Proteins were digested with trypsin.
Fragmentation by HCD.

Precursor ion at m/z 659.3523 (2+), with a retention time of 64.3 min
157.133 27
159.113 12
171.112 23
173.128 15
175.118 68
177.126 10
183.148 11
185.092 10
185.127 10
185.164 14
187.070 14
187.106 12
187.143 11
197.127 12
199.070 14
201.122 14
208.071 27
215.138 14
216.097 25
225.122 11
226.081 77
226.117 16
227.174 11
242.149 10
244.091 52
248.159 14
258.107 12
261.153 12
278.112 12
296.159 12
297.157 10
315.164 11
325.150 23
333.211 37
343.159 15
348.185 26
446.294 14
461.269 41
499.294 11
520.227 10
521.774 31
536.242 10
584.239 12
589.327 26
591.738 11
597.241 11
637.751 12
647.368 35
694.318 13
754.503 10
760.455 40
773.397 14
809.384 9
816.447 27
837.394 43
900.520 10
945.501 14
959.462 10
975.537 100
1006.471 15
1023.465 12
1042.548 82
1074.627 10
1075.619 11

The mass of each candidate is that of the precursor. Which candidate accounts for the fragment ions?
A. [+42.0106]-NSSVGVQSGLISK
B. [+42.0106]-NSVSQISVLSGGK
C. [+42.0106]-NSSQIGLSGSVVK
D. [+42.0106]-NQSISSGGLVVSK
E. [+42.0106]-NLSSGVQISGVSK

Choice B, [+42.0106]-NSVSQISVLSGGK. Ion types: b and y; matched: 2 for A, 8 for B, 2 for C, 1 for D and 1 for E.

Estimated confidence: 0.99
Matched peaks:
* 975.537 = y10
* 226.081 = b2-H2O
* 244.091 = b2
* 461.269 = y5
* 760.455 = y8
* 647.368 = y7
* 348.185 = y4
* 216.097 = a2
* 325.150 = b3-H2O
* 343.159 = b3
* 187.106 = y2-NH3
* 261.153 = y3
* 315.164 = a3